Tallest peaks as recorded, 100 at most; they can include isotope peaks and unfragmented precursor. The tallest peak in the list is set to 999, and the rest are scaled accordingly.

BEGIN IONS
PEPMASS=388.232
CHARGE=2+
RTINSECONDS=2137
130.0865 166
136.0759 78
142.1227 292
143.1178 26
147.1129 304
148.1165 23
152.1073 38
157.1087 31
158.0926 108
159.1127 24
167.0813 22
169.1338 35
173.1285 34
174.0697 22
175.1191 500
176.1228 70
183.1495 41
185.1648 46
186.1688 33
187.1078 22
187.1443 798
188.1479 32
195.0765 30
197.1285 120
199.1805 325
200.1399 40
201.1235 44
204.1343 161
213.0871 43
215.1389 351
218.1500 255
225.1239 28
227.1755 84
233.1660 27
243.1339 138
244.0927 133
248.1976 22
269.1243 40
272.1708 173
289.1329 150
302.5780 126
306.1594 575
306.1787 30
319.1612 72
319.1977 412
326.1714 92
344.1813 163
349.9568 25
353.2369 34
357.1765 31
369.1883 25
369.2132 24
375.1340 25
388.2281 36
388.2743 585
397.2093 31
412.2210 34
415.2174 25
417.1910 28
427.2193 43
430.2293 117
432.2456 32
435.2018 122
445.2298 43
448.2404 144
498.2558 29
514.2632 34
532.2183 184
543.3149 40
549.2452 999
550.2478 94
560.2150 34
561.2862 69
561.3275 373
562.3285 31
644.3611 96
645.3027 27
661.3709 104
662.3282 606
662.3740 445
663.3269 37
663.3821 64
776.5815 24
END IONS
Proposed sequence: ITLETAK [near certain, 99%]
Mods: none; Molecular formula: C34H62N8O12; Explained intensity: 38%; Cleavages seen: 6 of 6; Protein: V-type proton ATPase catalytic subunit A (KK1_000036, A0A151SGF9); Residues: 510-516; Measured neutral mass: 774.449 Da
Identified fragments:
  130.0865 y1-NH3
  147.1129 y1
  148.1165 y1 isotope
  187.1443 a2
  188.1479 a2 isotope
  197.1285 b2-H2O
  200.1399 y2-H2O
  201.1235 y2-NH3
  215.1389 b2
  218.1500 y2
  319.1977 y3
  326.1714 internal-TLE-H2O
  344.1813 internal-TLE
  415.2174 internal-LETA
  430.2293 y4-H2O
  445.2298 internal-TLET
  448.2404 y4
  543.3149 y5-H2O
  561.3275 y5
  562.3285 y5 isotope
  644.3611 y6-H2O
  662.3740 y6
  663.3821 y6 isotope

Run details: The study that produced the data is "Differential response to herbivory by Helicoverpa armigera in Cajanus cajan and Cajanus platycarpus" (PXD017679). Source organism: Cajanus cajan. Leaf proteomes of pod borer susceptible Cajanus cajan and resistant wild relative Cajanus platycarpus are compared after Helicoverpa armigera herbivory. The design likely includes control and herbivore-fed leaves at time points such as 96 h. Sample details: material: leaf. Digestion: trypsin. Mass spectrometer: Q Exactive HF.